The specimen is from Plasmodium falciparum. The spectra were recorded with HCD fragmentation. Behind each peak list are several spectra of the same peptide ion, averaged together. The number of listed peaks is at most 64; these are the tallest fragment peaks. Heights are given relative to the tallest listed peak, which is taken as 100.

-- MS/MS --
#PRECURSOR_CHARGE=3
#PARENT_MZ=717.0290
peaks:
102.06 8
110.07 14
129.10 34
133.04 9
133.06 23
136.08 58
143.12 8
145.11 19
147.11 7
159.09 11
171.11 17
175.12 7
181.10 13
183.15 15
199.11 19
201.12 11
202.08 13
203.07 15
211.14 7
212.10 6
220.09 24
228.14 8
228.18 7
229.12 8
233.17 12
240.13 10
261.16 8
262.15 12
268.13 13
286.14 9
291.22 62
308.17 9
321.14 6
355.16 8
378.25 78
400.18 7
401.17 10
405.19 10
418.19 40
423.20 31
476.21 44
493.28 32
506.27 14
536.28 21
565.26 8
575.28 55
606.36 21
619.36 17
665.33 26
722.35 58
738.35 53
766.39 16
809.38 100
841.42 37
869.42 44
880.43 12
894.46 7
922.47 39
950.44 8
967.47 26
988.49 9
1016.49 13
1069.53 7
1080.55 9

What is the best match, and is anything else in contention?
(+144.10)-DTDVYALFLSNC(+57.02)LDSK(+144.10)
Confidence: high

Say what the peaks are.
291.22 y1, 378.25 y2, 493.28 y3, 606.36 y4, 766.39 y5, 880.43 y6, 967.47 y7, 1080.55 y8, 476.21 b3, 575.28 b4, 738.35 b5, 809.38 b6, 922.47 b7, 1069.53 b8, 950.44 y7-17, 201.12 internal LS, 202.08 internal SN, 203.07 internal DS, 229.12 internal LD, 233.17 internal LF-28, 261.16 internal LF, 133.04 imm(C(cam)), 136.08 imm(Y), 145.11 tag ion